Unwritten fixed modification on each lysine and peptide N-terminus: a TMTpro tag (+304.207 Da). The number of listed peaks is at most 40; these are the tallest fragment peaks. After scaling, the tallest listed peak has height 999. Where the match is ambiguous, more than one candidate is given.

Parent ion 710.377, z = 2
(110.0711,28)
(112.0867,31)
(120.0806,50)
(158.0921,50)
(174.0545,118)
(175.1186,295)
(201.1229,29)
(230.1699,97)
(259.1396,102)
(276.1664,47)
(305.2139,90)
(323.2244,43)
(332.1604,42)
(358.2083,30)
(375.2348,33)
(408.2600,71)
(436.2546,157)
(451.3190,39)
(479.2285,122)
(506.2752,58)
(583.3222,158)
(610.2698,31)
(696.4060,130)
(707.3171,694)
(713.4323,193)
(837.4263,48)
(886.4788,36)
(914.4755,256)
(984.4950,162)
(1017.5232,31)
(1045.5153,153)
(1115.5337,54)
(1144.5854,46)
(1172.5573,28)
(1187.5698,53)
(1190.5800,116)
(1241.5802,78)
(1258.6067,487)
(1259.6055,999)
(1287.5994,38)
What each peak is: {"175.1186": "y1", "276.1664": "y2", "375.2348": "y3", "506.2752": "y4", "837.4263": "y6", "984.4950": "y7", "436.2546": "b1", "583.3222": "b2", "696.4060": "b3", "914.4755": "b4", "1045.5153": "b5", "1144.5854": "b6", "158.0921": "y1-NH3", "259.1396": "y2-NH3", "358.2083": "y3-NH3", "707.3171": "y5-NH3", "408.2600": "a1", "886.4788": "a4", "1017.5232": "a5", "201.1229": "internal VT", "332.1604": "internal LW[+31.9898]", "479.2285": "internal FLW[+31.9898]", "610.2698": "internal FLW[+31.9898]M", "112.0867": "imm. R-NH3", "120.0806": "imm. F", "305.2139": "tag ion"}
Top candidate: MFLW[+31.9898]MVTR [high]
Modified residues: dioxidation on W4
Elemental formula: C59[13C]7H103N13[15N]2O15S2
Matched intensity: 55%
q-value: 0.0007
Order taken from the database: none

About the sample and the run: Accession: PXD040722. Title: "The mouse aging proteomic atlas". Organism of origin: Mus musculus. Recorded for this sample: strain: C57BL/6J; genotype: wild type; mixed in run: ages 6, 15, 24 and 30 months. The digest was prepared with trypsin. Note that the instrument was Orbitrap Fusion Lumos.